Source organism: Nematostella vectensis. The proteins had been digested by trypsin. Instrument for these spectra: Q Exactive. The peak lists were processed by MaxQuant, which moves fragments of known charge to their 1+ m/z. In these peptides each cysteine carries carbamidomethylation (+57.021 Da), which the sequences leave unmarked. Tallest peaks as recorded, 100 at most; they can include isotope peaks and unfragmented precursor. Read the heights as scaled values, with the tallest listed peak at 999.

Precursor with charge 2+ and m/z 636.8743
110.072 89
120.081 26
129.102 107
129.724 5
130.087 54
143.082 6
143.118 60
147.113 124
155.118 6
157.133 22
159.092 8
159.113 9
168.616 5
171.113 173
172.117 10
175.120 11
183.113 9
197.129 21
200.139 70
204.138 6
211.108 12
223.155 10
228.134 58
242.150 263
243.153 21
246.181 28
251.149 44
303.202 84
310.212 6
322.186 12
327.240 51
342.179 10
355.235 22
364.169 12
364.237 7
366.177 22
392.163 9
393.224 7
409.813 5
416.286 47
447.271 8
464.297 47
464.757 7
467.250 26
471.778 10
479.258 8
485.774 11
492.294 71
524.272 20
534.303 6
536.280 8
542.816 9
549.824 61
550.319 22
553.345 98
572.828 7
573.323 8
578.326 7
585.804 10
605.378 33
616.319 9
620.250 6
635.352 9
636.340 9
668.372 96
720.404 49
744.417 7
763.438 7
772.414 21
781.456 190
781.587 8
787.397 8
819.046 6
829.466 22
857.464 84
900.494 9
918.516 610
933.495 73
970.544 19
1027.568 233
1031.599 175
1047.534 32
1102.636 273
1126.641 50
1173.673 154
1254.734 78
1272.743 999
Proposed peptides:
* VAALHLDHLGVK	very strong, 99%
Chemical formula: C58H97N17O15
Calculated monoisotopic mass: 1271.7350 Da
Error: -0.8 ppm
Bonds covered: 11 of 11
Organism: Nematostella vectensis
Measured neutral mass: 1271.734 Da
Order not fixed by the main ion series: none
Identified fragments: 147.113 y1 | 246.181 y2 | 303.202 y3 | 416.286 y4 | 553.345 y5 | 668.372 y6 | 781.456 y7 | 918.516 y8 | 1031.599 y9 | 1102.636 y10 | 1173.673 y11 | 171.113 b2 | 242.150 b3 | 355.235 b4 | 492.294 b5 | 605.378 b6 | 720.404 b7 | 857.464 b8 | 970.544 b9 | 485.774 b9²⁺ | 1027.568 b10 | 1126.641 b11 | 129.102 y1-H2O | 130.087 y1-NH3 | 542.816 y10-H2O²⁺ | 143.118 a2 | 327.240 a4 | 464.297 a5 | 829.466 a8 | 1272.743 prec | 143.082 AA internal | 223.155 LH-CO internal | 251.149 LH internal | 322.186 ALH internal | 364.237 LHL internal | 366.177 HLD internal | 393.224 AALH internal | 479.258 LHLD internal | 110.072 Imm-H | 172.117 b2 M+1 | 243.153 b3 M+1